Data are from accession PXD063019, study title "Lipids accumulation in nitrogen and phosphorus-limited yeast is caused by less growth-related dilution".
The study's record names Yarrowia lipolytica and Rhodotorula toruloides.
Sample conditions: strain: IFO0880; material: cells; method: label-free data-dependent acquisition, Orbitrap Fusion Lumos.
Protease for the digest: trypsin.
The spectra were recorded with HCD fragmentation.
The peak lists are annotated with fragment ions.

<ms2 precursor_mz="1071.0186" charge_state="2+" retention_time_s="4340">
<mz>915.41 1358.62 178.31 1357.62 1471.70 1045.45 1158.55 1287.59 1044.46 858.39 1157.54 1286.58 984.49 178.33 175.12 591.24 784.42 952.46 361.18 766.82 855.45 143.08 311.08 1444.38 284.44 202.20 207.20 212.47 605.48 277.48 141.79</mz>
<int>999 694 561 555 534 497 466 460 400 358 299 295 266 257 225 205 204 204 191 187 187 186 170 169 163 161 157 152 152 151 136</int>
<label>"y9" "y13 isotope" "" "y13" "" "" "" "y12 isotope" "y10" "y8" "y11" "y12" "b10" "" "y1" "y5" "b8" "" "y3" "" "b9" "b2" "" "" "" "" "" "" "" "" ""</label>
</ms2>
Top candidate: AAELSAQLAELEGPAVDDADR
P(correct): 0.99
Not ruled out: nothing close
Chemical formula: C89H145N25O36 | Monoisotopic mass: 2140.0284 Da | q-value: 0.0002 | Protein: Pol II transcription elongation factor (FGENESH: predicted gene_2.220, A0A0K3C9I1) | Position in protein: 449-469